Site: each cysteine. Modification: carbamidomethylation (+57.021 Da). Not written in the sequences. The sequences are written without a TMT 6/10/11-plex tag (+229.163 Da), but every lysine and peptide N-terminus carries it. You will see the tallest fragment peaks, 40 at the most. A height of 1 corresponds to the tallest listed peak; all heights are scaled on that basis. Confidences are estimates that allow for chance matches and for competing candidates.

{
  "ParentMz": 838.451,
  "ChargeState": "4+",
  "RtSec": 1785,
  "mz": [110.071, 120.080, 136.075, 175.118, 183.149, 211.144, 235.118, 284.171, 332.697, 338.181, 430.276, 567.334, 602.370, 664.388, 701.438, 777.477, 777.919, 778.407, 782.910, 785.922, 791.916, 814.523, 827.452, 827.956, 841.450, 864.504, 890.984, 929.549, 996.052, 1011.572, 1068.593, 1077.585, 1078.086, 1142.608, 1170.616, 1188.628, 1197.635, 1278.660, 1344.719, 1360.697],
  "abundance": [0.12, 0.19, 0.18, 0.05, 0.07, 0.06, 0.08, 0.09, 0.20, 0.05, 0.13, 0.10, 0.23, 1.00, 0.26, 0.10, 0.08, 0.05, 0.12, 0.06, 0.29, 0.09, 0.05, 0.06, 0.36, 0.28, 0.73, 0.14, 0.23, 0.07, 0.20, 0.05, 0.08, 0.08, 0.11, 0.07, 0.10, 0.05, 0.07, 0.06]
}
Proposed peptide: TTGIVLDSGDGVTHVVPIYEGFSLPHAIAR
How sure: high
Modifications: only the fixed ones | Elemental formula: C149[13C]4H241N38[15N]O45 | Share of listed intensity explained: 95% | Bonds covered: 19 of 29 | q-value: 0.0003 | Protein match: Actin (CTHT_0062070, G0SE15) | Location: 148-177 | Species: Chaetomium thermophilum | Measured neutral mass: 3349.775 Da
Matched peaks: immonium H at 110.071 | immonium F at 120.080 | immonium Y at 136.075 | y1 at 175.118 | internal PI-CO at 183.149 | internal PI at 211.144 | internal PH at 235.118 | y5++ at 284.171 | y6++ at 332.697 | internal VTH at 338.181 | y4 at 430.276 | y5 at 567.334 | b4 at 602.370 | y6 at 664.388 | b5 at 701.438 | y7 at 777.477 | b14-H2O++ at 782.910 | y14++ at 785.922 | b14++ at 791.916 | b6 at 814.523 | b15++ at 841.450 | y8 at 864.504 | b16++ at 890.984 | b7 at 929.549 | b18++ at 996.052 | y9 at 1011.572 | y10 at 1068.593 | b19++ at 1077.585 | b19++ M+1 at 1078.086 | b21++ at 1170.616 | b10 at 1188.628 | y11 at 1197.635 | b23-H2O++ at 1278.660 | b12 at 1344.719 | y12 at 1360.697

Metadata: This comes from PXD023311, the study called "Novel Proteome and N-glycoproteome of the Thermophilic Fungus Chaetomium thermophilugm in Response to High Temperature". The biological material was derived from Thermochaetoides thermophila. Experimental condition: strain: CGMCC 3.17990; material: mycelium; medium: CCM medium; time: 3 days growth; temperature: 30, 50 and 55 °C mixed in one TMT set; fraction: 11. Digestion enzyme: trypsin. MS instrument: Q Exactive Plus | fragmentation: HCD.